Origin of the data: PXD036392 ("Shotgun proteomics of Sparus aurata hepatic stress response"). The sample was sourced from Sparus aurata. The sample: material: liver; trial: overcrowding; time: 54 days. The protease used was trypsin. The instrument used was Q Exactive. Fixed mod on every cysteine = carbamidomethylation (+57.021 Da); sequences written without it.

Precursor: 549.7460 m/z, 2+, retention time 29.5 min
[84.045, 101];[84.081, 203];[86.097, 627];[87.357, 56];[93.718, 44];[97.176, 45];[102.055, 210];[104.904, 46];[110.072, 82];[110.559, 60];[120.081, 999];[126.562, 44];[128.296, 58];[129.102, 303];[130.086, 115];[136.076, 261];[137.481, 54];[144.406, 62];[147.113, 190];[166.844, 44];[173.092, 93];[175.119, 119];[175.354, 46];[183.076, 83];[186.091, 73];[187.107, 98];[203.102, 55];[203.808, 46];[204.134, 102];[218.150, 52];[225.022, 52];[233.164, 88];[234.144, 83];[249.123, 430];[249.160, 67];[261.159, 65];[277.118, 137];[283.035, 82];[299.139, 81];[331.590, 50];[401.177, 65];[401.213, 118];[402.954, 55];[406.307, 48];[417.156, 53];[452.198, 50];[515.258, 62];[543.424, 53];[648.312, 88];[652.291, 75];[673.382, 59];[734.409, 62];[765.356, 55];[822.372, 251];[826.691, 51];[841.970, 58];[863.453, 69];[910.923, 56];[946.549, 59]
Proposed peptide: FEGSYNPER
Assignment confidence: confident, 99%
Other possibilities: none in contention
Molecular formula: C48H67N13O17; Calculated mass: 1097.4778 Da; Error: -0.3 ppm; Backbone bonds with an ion: 5 of 8; Protein's organism: Sparus aurata; Order not fixed by the main ion series: F1-E2, S4-Y5, P7-E8
Peaks accounted for:
120.08	imm. F
249.12	a2
136.08	imm. Y
822.37	y7
102.06	imm. E
277.12	b2
175.12	y1
401.21	y3
84.05	imm. E-H2O
515.26	y4
765.36	y6